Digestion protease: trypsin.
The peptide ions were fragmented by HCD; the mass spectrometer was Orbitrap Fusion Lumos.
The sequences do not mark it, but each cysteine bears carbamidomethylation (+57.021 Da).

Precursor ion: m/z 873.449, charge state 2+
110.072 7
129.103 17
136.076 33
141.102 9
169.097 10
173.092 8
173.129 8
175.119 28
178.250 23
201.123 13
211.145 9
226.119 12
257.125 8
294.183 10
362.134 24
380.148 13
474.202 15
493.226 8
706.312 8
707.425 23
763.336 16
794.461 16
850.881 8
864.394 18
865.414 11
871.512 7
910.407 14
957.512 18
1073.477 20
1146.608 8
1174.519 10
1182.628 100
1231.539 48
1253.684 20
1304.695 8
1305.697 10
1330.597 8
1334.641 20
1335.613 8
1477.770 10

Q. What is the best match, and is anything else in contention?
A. DTYLAPQYSPPQLPR 99%

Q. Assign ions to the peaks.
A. 136.08 (immonium Y); 141.10 (int AP-28); 169.10 (int AP); 175.12 (y1); 211.15 (int LP); 226.12 (int PQ); 362.13 (b3-18); 380.15 (b3); 493.23 (b4); 707.43 (y6); 794.46 (y7); 957.51 (y8); 1182.63 (y10); 1253.68 (y11)
Likely also present: TAENVGTYFGAMEEAR, charge 2, m/z 873.39; its peaks: 173.09 (b2); 910.41 (y8); 1073.48 (y9); 1174.52 (y10); 1231.54 (y11)